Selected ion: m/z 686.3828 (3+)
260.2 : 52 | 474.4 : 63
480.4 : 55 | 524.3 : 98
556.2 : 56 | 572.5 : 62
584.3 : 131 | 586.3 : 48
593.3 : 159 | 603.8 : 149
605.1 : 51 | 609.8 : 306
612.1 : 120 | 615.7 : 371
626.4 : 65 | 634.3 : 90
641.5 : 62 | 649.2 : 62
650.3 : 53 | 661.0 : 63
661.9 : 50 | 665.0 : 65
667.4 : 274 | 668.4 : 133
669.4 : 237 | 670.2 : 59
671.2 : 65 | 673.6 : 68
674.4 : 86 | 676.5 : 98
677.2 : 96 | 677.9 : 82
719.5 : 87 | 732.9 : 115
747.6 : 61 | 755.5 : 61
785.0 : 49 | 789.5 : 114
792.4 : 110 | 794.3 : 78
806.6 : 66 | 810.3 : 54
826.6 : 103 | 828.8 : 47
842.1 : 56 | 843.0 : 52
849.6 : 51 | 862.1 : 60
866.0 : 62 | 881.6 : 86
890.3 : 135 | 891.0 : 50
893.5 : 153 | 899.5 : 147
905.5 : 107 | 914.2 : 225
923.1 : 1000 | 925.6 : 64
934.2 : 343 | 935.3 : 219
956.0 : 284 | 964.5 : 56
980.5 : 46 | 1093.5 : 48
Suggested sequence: VLPGLLGGSADLASSNMTLLK [medium]; else VLPGLIGGSADLASSNMTLLK [very low]
Peak labels, taking the likeliest candidate: 260.2 is y2, 474.4 is y4, 719.5 is y6, 806.6 is y7, 893.5 is y8, 964.5 is y9, 732.9 is y15++, 923.1 is y19++, 480.4 is b5, 593.3 is b6, 980.5 is b11, 1093.5 is b12, 626.4 is b14++, 792.4 is b17++, 899.5 is b19++, 956.0 is b20++, 914.2 is y19-H2O++, 789.5 is y16++ or y7-NH3

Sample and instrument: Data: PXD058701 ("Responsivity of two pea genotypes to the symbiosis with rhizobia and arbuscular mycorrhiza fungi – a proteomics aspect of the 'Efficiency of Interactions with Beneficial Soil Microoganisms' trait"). Organism of origin: Lathyrus oleraceus. Roots ground frozen, phenol extraction with methanol/ammonium acetate precipitation, TCEP/iodoacetamide, trypsin digestion, C18 stage-tip cleanup; label-free nanoLC (PepMap C18) DDA on LTQ-Orbitrap XL. The peptides come from proteins digested with trypsin. Method used for fragmentation: CID. Low-resolution MS/MS; allow 0.5 m/z on fragment masses.